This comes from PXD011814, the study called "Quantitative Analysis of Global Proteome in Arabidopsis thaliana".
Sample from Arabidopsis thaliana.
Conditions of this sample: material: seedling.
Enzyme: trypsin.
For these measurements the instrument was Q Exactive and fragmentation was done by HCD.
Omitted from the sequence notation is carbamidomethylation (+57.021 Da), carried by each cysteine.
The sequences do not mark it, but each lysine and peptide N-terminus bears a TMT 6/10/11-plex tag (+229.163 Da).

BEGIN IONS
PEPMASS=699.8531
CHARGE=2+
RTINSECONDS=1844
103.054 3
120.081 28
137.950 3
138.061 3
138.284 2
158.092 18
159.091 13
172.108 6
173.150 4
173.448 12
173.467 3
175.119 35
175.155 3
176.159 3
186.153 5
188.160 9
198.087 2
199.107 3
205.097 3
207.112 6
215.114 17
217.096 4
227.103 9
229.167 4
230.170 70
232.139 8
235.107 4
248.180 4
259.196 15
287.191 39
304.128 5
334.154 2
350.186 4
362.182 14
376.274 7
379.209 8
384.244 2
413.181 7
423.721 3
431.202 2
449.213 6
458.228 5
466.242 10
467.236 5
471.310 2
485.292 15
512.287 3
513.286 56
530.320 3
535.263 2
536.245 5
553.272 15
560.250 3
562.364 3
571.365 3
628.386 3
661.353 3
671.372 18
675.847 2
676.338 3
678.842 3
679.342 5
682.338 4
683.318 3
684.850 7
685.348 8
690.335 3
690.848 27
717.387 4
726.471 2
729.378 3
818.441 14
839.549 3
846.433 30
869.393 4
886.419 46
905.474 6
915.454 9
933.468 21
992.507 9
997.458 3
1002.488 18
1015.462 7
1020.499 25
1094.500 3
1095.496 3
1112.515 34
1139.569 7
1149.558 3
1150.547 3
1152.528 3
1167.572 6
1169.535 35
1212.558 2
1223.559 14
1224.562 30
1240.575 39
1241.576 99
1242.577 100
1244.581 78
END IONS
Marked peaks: [(175.119, "y1"), (232.139, "y2"), (379.209, "y3"), (466.242, "y4"), (553.272, "y5"), (886.419, "y7"), (1015.462, "y8"), (1112.515, "y9"), (287.191, "b1"), (384.244, "b2"), (513.286, "b3"), (846.433, "b5"), (933.468, "b6"), (1020.499, "b7"), (1167.572, "b8"), (158.092, "y1-NH3"), (215.114, "y2-NH3"), (362.182, "y3-NH3"), (449.213, "y4-NH3"), (535.263, "y5-H2O"), (536.245, "y5-NH3"), (683.318, "y6-NH3"), (869.393, "y7-NH3"), (997.458, "y8-H2O"), (1094.500, "y9-H2O"), (1095.496, "y9-NH3"), (915.454, "b6-H2O"), (1002.488, "b7-H2O"), (1149.558, "b8-H2O"), (259.196, "a1"), (485.292, "a3"), (818.441, "a5"), (905.474, "a6"), (992.507, "a7"), (1139.569, "a8"), (690.848, "prec-H2O++"), (199.107, "internal PE-CO"), (205.097, "internal FG"), (207.112, "internal FS-CO"), (217.096, "internal FS-H2O"), (227.103, "internal PE"), (235.107, "internal FS"), (334.154, "internal WF"), (413.181, "internal PEW"), (560.250, "internal PEWF"), (120.081, "F immonium"), (159.091, "W immonium"), (230.170, "cleaved tag")]
Candidate peptides:
- GPEWFSSFGR: high, 99%
Chemical formula: C63[13C]4H92N15[15N]O17 | Mass error: -1.0 ppm | Explained intensity: 55% | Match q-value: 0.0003 | Source protein: NADH dehydrogenase [ubiquinone] flavoprotein 1, mitochondrial (At5g08530, Q9FNN5) | Order taken from the database: W4-F5